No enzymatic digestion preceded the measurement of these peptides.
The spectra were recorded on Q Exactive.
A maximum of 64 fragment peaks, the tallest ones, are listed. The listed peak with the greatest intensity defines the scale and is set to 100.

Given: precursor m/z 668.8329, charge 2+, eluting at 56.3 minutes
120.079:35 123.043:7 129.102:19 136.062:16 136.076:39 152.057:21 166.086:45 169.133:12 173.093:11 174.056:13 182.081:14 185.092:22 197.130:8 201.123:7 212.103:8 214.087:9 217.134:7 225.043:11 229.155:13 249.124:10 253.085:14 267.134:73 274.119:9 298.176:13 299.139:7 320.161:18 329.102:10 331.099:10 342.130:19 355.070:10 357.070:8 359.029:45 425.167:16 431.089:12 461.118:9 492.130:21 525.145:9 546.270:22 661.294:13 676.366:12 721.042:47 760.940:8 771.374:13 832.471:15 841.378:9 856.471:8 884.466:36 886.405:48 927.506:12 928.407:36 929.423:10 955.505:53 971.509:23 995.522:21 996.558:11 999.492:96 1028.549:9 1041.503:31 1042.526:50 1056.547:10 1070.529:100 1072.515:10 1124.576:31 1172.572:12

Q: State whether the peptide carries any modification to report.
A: The answer is no.

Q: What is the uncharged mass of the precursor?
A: 1335.651 Da [(m/z − 1.00728) × 2].

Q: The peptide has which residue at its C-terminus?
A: F, that is, phenylalanine.

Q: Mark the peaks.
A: y1 +F (166.086), y2 +T (267.134), y7 (676.366), y8 +R (832.471), y9 +Y (995.522), y10 +E (1124.576), b3 +DPE (342.130), b5 +YR (661.294), b8 +PGA (886.405), b9 +L (999.492), b10 +A (1070.529), y2-H2O (249.124), y3-H2O (320.161), a2 (185.092), a10 (1042.526), int. AT (173.093), int. PEYR (546.270), imm F (120.079), imm Y (136.076)

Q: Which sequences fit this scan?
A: DPEYRPGALATF [0.99]

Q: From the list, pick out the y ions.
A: y1, y2, y7, y8, y9 and y10.